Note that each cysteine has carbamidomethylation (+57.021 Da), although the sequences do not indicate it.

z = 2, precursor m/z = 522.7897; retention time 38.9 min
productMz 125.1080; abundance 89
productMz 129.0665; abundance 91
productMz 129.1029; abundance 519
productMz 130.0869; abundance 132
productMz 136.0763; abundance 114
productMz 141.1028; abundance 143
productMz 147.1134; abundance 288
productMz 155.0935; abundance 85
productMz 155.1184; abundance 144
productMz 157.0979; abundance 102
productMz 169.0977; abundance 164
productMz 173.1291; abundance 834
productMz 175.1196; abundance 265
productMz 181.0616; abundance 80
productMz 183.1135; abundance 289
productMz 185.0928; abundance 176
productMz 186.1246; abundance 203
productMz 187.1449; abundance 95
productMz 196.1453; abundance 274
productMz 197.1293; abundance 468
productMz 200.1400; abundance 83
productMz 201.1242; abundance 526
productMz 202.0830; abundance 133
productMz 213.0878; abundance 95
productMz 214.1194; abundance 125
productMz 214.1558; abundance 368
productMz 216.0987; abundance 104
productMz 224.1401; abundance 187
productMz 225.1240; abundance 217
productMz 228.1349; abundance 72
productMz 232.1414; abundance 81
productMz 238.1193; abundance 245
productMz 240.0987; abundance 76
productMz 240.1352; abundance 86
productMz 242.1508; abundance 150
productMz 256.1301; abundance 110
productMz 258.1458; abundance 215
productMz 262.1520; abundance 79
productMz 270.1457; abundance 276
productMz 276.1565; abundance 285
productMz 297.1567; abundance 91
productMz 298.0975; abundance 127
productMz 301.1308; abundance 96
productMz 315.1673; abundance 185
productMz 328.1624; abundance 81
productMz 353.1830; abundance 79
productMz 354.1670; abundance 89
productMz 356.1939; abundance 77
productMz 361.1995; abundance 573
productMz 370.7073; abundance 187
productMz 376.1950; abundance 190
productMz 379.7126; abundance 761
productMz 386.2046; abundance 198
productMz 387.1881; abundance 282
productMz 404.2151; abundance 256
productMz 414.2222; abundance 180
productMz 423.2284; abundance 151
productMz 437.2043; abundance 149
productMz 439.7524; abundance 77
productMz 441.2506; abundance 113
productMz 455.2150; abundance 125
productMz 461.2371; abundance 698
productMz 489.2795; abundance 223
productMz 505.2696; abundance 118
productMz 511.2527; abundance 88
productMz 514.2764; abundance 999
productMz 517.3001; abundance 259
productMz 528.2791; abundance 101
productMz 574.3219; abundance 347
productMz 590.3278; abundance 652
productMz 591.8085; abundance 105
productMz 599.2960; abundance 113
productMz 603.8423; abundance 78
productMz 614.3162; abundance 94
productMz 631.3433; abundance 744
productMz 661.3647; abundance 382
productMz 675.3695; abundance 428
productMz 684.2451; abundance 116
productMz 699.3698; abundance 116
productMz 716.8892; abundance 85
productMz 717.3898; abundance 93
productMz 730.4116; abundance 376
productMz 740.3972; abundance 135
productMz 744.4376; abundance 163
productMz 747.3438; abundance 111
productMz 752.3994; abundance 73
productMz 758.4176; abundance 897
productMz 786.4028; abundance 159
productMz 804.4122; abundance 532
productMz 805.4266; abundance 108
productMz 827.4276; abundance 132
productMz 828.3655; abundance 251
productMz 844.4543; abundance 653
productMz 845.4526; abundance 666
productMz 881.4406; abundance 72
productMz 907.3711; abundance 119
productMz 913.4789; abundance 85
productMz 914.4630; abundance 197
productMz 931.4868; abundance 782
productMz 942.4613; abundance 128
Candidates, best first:
1. LSNVNLQEK: 99%
Modified residues: none; Precursor mass error: +3.6 ppm; Intensity explained: 42%; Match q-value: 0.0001; Precursor neutral mass: 1043.565 Da
Ions assigned: [(147.11, "y1"), (276.16, "y2"), (404.22, "y3"), (517.30, "y4"), (631.34, "y5"), (730.41, "y6"), (844.45, "y7"), (931.49, "y8"), (201.12, "b2"), (315.17, "b3"), (528.28, "b5"), (129.10, "y1-H2O"), (130.09, "y1-NH3"), (258.15, "y2-H2O"), (386.20, "y3-H2O"), (387.19, "y3-NH3"), (614.32, "y5-NH3"), (827.43, "y7-NH3"), (414.22, "y7-NH3++"), (913.48, "y8-H2O"), (914.46, "y8-NH3"), (183.11, "b2-H2O"), (297.16, "b3-H2O"), (511.25, "b5-NH3"), (752.40, "b7-NH3"), (881.44, "b8-NH3"), (173.13, "a2"), (514.28, "prec-NH3++"), (328.16, "NVN internal"), (356.19, "NLQ internal"), (441.25, "NVNL internal"), (845.45, "y7 M+1")]

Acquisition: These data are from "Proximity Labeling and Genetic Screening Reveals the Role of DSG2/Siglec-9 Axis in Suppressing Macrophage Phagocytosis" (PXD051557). Biological source: Homo sapiens. Proteolysis: trypsin. Fragment spectra were generated by HCD and measured on Q Exactive.